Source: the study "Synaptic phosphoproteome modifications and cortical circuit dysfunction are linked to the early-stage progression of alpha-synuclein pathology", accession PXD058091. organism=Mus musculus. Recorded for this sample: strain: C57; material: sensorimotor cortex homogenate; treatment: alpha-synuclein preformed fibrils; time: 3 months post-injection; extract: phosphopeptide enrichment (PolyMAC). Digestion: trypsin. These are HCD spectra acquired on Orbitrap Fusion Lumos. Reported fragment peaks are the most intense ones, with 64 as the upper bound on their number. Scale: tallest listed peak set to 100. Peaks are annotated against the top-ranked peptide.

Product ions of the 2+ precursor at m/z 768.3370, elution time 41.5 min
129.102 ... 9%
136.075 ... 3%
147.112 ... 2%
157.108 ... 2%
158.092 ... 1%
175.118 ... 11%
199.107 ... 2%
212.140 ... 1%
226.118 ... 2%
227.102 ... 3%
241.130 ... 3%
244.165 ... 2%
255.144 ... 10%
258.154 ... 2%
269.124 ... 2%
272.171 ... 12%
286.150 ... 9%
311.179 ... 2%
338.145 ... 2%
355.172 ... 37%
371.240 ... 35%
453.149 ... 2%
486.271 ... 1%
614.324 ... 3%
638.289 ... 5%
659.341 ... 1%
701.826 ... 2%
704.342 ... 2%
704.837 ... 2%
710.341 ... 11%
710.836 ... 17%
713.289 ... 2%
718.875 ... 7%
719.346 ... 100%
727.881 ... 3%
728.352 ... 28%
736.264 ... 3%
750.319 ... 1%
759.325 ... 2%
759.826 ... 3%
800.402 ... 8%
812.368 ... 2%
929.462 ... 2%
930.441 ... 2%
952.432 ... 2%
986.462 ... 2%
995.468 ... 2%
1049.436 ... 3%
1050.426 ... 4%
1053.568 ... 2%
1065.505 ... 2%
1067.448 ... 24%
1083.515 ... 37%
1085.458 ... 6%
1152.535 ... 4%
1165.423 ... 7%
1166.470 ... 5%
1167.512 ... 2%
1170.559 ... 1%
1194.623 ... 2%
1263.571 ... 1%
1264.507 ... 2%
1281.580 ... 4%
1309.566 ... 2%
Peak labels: y1 175.12 | y2 272.17 | y3 371.24 | y4 486.27 | y6 614.32 | y7 800.40 | y9 986.46 | y10 1083.52 | b2 286.15 | b3 453.15 | b6 736.26 | b10 1165.42 | b11 1264.51 | y1-H2O 157.11 | y1-NH3 158.09 | y2-NH3 255.14 | y10-H2O 1065.51 | y11-H3PO4 1152.54 | y12-H3PO4 1281.58 | b2-NH3 269.12 | b3-H3PO4 355.17 | b6-H3PO4 638.29 | b9-H3PO4 952.43 | b10-H3PO4 1067.45 | b12-H3PO4 1263.57 | a2 258.15 | parent-H3PO4++ 719.35 | parent-H2O++ 759.33 | parent-NH3++ 759.83
Best match: RES[+79.9663]PGEWGADVPR (prob. 0.99)
PTMs: phosphorylation on S3; Precursor error: +1.9 ppm; Protein: non-specific serine/threonine protein kinase (Lmtk3, A0A3B2WCD2); Location: 896-908; Protein's organism: Mus musculus; Measured neutral mass: 1534.659 Da; Stretches of unproven order: R1-E2, G5-E6, G8-A9